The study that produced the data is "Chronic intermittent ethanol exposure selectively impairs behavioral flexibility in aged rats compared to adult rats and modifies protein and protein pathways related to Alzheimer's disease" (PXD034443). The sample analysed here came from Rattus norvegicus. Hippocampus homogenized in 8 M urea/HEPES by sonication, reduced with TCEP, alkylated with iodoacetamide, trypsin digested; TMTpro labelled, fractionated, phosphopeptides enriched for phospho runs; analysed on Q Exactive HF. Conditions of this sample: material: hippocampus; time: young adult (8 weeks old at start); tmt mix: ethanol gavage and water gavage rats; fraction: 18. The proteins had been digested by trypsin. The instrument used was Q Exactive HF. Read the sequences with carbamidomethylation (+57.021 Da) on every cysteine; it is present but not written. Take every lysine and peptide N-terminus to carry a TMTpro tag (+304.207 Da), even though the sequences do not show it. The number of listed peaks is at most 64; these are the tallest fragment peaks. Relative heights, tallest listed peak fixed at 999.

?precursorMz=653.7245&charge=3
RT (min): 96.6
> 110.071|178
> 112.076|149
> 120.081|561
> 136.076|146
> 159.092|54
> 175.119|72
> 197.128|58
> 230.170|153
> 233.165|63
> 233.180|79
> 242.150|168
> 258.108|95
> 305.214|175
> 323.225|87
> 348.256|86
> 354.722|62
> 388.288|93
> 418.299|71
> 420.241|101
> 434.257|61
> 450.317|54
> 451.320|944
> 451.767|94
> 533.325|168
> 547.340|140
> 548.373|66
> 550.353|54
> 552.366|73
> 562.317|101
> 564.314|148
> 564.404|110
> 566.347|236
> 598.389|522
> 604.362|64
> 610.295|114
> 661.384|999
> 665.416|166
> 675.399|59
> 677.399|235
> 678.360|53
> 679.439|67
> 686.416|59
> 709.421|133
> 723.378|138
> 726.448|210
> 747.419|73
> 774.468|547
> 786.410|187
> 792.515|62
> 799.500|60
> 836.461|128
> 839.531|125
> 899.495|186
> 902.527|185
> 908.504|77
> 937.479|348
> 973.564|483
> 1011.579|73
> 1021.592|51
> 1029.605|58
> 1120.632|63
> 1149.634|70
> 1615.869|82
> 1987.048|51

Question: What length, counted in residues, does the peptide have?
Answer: Peptide length = 11 residues.

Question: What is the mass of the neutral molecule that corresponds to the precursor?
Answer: 1958.152 Da. Working: subtract the proton mass 1.00728 from the m/z, then multiply by 3.

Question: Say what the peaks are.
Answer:
mz,ion
661.384,b3
451.320,y1
120.081,F immonium
774.468,b4
598.389,y2
973.564,b6
726.448,y3
902.527,b5
305.214,cleaved tag
533.325,b2
242.150,internal LQ
709.421,y3-NH3
839.531,y4
420.241,b1
1120.632,b7

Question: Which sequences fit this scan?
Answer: DLQLQAFLQFK [99%]
Further peaks fit a co-eluting peptide: MQLMELAILNGTYR [z=3] - y1 175.119, b2 564.314, y5 610.295, b3 677.399, y6 723.378, y7 836.461, b5 937.479, y10 1149.634